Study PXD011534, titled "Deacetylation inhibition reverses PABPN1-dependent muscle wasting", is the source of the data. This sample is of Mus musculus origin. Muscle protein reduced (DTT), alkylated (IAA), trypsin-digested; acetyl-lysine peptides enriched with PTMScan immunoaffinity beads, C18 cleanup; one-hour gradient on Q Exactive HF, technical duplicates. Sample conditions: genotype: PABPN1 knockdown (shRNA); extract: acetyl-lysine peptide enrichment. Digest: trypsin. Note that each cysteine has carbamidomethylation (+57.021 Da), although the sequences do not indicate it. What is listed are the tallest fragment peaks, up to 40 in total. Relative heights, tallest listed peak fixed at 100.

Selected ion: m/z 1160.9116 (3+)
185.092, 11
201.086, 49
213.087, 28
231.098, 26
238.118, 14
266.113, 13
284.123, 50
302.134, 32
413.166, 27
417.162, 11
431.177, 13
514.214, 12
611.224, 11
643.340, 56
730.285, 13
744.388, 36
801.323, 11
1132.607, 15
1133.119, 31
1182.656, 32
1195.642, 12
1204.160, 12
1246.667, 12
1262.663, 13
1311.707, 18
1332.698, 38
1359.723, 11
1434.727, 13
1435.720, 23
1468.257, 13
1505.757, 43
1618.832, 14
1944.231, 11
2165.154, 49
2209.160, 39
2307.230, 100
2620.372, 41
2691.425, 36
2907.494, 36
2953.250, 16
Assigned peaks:
643.340: y5
744.388: y6
1262.663: y10
1434.727: y12
1505.757: y13
1618.832: y14
231.098: b2
302.134: b3
431.177: b4
213.087: b2-H2O
284.123: b3-H2O
413.166: b4-H2O
514.214: b5-H2O
730.285: b7-H2O
801.323: b8-H2O
417.162: int(AETD)
Peptide candidates:
- ETAETDTAEQVVASFK[+42.0106]ILAGDKNYITPEELR	good
Mods: acetylation on K16
Elemental formula: C152H242N38O55
Theoretical neutral mass: 3479.7308 Da
Organism: Mus musculus